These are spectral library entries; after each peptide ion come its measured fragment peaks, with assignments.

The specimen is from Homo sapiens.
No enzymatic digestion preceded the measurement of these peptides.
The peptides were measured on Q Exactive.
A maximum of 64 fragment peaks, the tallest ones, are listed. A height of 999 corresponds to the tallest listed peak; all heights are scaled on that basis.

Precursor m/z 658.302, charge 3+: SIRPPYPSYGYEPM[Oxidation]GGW
peak 136.076 I=580 "imm. Y"
peak 146.060 I=74
peak 153.103 I=57
peak 157.097 I=67 "internal-PS-CO"
peak 159.092 I=269 "imm. W"
peak 166.086 I=49
peak 173.092 I=45
peak 173.129 I=195 "a2"
peak 181.097 I=89
peak 183.149 I=104
peak 185.092 I=62 "internal-PS"
peak 188.071 I=631
peak 193.097 I=68 "internal-YG-CO"
peak 201.087 I=62
peak 201.123 I=46 "b2"
peak 205.064 I=52 "internal-M[Oxidation]G"
peak 205.097 I=353 "y1"
peak 211.144 I=54
peak 221.093 I=79 "internal-YG"
peak 245.095 I=302 "internal-PM[Oxidation]"
peak 262.118 I=131 "y2"
peak 302.116 I=116 "internal-PM[Oxidation]G"
peak 318.145 I=46
peak 333.155 I=66
peak 342.185 I=60
peak 356.128 I=62
peak 357.223 I=213 "b3"
peak 359.136 I=130 "internal-PM[Oxidation]GG"
peak 470.170 I=46
peak 499.230 I=239 "y5-CH4SO"
peak 523.335 I=87
peak 540.245 I=76
peak 546.257 I=51
peak 563.229 I=560 "y5"
peak 623.304 I=57
peak 637.275 I=88
peak 656.375 I=47
peak 686.399 I=689 "a6"
peak 697.274 I=50
peak 706.355 I=85
peak 714.393 I=999 "b6"
peak 787.468 I=74
peak 793.379 I=48
peak 855.475 I=48
peak 870.474 I=123
peak 880.465 I=254 "b8-H2O"
peak 881.457 I=51 "b8-NH3"
peak 886.531 I=91
peak 898.479 I=243 "b8"
peak 922.432 I=45
peak 1001.559 I=119
peak 1002.547 I=63
peak 1033.550 I=59 "a9"
peak 1054.468 I=49
peak 1061.539 I=57 "b9"
peak 1118.562 I=299 "b10"
peak 1132.530 I=164
peak 1168.551 I=89
peak 1210.559 I=46
peak 1253.636 I=106
peak 1382.668 I=235 "a12"
peak 1410.669 I=283 "b12"
peak 1412.665 I=70
peak 1544.867 I=179
ID confidence: firm

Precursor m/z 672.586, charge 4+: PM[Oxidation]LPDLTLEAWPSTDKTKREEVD
peak 185.092 I=19 "internal-PS"
peak 187.086 I=23
peak 187.143 I=33 "internal-LT-CO"
peak 197.129 I=31 "internal-LT-H2O"
peak 215.138 I=32 "internal-LT"
peak 243.135 I=36 "internal-LE"
peak 245.096 I=66 "b2"
peak 258.124 I=16 "internal-AW"
peak 294.181 I=17 "b3-CH4SO"
peak 314.172 I=19 "internal-LEA"
peak 326.173 I=22 "internal-LPD"
peak 358.179 I=95 "b3"
peak 360.157 I=12
peak 392.700 I=15
peak 401.168 I=34 "internal-PSTD"
peak 409.207 I=24
peak 426.240 I=12
peak 459.250 I=19
peak 474.230 I=12
peak 506.257 I=14 "b5-CH4SO"
peak 524.255 I=13
peak 529.262 I=16 "internal-PSTDK"
peak 552.254 I=16 "b5-H2O"
peak 570.259 I=106 "b5"
peak 587.802 I=15
peak 610.813 I=17 "y10++"
peak 622.335 I=15
peak 647.302 I=23 "y5"
peak 655.346 I=49 "a6"
peak 669.347 I=12 "internal-PDLTLE"
peak 683.342 I=100 "b6"
peak 686.322 I=14
peak 714.386 I=16
peak 715.369 I=17
peak 722.359 I=14
peak 756.387 I=13
peak 766.379 I=220 "b7-H2O"
peak 775.391 I=22 "y6"
peak 784.390 I=104 "b7"
peak 795.375 I=13
peak 876.444 I=69 "y7"
peak 879.452 I=39 "b8-H2O"
peak 897.460 I=23
peak 929.497 I=17
peak 952.480 I=22 "y16++"
peak 998.500 I=12
peak 1004.538 I=83 "y8"
peak 1119.570 I=18 "y9"
peak 1172.590 I=38
peak 1174.595 I=13
peak 1220.616 I=20 "y10"
peak 1271.644 I=134
peak 1289.666 I=73
peak 1307.645 I=116 "y11"
peak 1308.631 I=19
peak 1386.687 I=115 "y12-H2O"
peak 1404.694 I=999 "y12"
peak 1573.765 I=71 "y13-NH3"
peak 1590.785 I=167 "y13"
peak 1661.812 I=81 "y14"
peak 1772.843 I=86 "y15-H2O"
peak 1790.863 I=175 "y15"
peak 2014.962 I=76
peak 2519.328 I=18
ID confidence: firm

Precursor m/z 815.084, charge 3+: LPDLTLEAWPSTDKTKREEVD
peak 183.150 I=44 "a2"
peak 185.093 I=36 "internal-PS"
peak 187.145 I=26 "internal-LT-CO"
peak 201.123 I=19
peak 211.145 I=25 "b2"
peak 213.087 I=172 "internal-PD"
peak 215.139 I=37 "internal-LT"
peak 299.064 I=24
peak 314.172 I=35 "internal-LEA"
peak 326.172 I=176 "b3"
peak 344.183 I=22 "internal-TLE"
peak 355.070 I=36
peak 409.209 I=73
peak 411.261 I=32
peak 415.221 I=34 "internal-TLEA"
peak 427.221 I=31 "internal-PDLT"
peak 522.294 I=36 "b5-H2O"
peak 540.306 I=25 "b5"
peak 572.301 I=21
peak 647.301 I=19 "y5"
peak 654.342 I=25
peak 669.346 I=22 "internal-PDLTLE"
peak 722.368 I=26
peak 740.388 I=37
peak 775.390 I=23 "y6"
peak 876.447 I=41 "y7"
peak 886.456 I=25
peak 886.942 I=46 "y15-H2O++"
peak 952.479 I=25 "y16++"
peak 1003.004 I=66 "y17++"
peak 1004.542 I=123 "y8"
peak 1051.031 I=18 "y18-NH3++"
peak 1059.548 I=47 "y18++"
peak 1119.566 I=47 "y9"
peak 1166.573 I=18
peak 1172.598 I=29
peak 1220.607 I=52 "y10"
peak 1271.661 I=93
peak 1289.677 I=33
peak 1290.657 I=22
peak 1297.631 I=32
peak 1307.638 I=69 "y11"
peak 1386.689 I=96 "y12-H2O"
peak 1404.699 I=999 "y12"
peak 1417.680 I=18
peak 1572.753 I=28 "y13-H2O"
peak 1590.800 I=174 "y13"
peak 1591.762 I=27
peak 1661.812 I=184 "y14"
peak 1707.906 I=57
peak 1773.841 I=51 "y15-NH3"
peak 1790.847 I=213 "y15"
peak 1853.919 I=26
peak 1903.950 I=189 "y16"
peak 1986.978 I=38 "y17-H2O"
peak 2004.979 I=161 "y17"
peak 2025.003 I=62
peak 2089.017 I=101
peak 2118.062 I=87 "y18"
peak 2122.976 I=34
peak 2215.073 I=29 "y19-H2O"
peak 2233.101 I=164 "y19"
peak 2311.166 I=38
peak 2329.156 I=120
ID confidence: firm